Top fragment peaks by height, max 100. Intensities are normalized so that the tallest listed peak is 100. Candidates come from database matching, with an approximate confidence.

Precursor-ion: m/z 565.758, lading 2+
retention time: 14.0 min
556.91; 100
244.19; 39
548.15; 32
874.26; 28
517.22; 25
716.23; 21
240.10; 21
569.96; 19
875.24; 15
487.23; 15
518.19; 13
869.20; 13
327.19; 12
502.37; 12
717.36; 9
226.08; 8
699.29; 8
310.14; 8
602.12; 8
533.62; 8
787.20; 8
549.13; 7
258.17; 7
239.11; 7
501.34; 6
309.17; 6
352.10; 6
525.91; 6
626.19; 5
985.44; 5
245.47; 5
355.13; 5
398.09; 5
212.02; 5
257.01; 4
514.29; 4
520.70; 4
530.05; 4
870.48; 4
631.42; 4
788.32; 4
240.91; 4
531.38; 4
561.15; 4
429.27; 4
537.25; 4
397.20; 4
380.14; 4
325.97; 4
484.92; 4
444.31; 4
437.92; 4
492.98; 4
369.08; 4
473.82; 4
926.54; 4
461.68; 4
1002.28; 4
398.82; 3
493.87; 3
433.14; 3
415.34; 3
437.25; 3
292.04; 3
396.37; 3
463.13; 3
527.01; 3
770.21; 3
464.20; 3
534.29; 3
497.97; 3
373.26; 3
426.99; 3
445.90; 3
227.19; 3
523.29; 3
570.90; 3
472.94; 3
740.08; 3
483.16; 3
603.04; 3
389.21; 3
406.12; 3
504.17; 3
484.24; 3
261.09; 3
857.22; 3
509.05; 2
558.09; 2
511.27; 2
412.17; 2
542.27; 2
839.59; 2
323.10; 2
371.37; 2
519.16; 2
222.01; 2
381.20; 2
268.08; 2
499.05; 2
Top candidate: QQSANDNEPK
How sure: 0.99
Molecular formula: C44H71N15O20 | Intensity explained: 49% | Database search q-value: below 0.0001 | Measured neutral mass: 1129.501 Da
Matched peaks:
244.19	y2
373.26	y3
487.23	y4
602.12	y5
716.23	y6
787.20	y7
874.26	y8
1002.28	y9
257.01	b2
226.08	y2-H2O
699.29	y6-NH3
239.11	b2-H2O
240.10	b2-NH3
325.97	b3-H2O
327.19	b3-NH3
398.09	b4-NH3
626.19	b6-H2O
869.20	b8-H2O
556.91	parent-H2O(2+)
603.04	y5 13C
717.36	y6 13C
788.32	y7 13C
875.24	y8 13C

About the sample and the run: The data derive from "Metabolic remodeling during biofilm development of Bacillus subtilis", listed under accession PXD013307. Species sampled: Bacillus subtilis subsp. subtilis NCIB 3610 = ATCC 6051 = DSM 10. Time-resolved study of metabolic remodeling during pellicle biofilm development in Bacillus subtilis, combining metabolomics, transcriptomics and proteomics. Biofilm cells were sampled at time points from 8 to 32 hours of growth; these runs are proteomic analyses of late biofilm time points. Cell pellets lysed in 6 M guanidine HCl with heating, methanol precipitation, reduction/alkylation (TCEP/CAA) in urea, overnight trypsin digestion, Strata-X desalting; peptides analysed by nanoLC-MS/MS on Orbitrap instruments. Recorded for this sample: strain: NCIB 3610; material: pellicle biofilm cells; time: 28 h. Peptides were generated by digestion with trypsin. The fragments were produced by HCD. MS2 resolution: low (0.5 m/z tolerance).